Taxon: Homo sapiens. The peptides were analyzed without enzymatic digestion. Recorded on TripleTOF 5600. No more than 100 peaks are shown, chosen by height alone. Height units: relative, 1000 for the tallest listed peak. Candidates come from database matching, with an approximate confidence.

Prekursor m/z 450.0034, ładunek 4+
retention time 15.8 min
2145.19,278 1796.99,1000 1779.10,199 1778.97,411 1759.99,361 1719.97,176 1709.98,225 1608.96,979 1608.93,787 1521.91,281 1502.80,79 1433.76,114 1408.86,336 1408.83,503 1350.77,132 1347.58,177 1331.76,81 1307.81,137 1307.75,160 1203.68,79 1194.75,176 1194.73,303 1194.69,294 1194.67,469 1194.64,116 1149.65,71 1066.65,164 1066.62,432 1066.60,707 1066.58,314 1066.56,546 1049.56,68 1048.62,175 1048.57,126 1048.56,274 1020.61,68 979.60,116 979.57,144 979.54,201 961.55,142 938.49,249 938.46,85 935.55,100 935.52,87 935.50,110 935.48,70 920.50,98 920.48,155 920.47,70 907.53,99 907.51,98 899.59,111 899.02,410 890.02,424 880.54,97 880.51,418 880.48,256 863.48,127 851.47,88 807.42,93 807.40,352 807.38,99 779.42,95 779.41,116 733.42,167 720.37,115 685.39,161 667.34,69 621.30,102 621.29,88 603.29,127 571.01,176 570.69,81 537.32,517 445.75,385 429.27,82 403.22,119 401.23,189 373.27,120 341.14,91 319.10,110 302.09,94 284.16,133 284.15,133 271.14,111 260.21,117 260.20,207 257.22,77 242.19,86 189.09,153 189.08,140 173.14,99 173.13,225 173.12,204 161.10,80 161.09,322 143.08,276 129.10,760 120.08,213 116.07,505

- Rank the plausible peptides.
  STSLTIKSVFTRSELK, probability 99%

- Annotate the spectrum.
  prec+ 1796.99; y14+ 1608.93; y1-H2O+ 129.10; b13+ 1408.83; prec-NH3++++ 445.75; a2+ 161.09; y9+ 1066.58; y10+ 1194.69; y13+ 1521.91; y7+ 880.48; y15+ 1709.98; imm. F 120.08; y2+ 260.20; y8+ 979.54; b8-NH3++ 401.23; y6+ 733.42; y11+ 1307.75; b2+ 189.09; y8-H2O+ 961.55; y7-NH3+ 863.48; y9-H2O+ 1048.57; internal-TSLT 403.22; y9-H2O+ M+1 1049.56

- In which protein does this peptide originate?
  B-cell receptor CD22 (CD22, P20273), residues 190 to 205.

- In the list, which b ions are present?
  b2 and b13.

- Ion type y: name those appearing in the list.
  y2, y6, y7, y8, y9, y10, y11, y13, y14 and y15.

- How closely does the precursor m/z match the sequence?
  From the calculated m/z, 450.0084, an error of -11.0 ppm follows.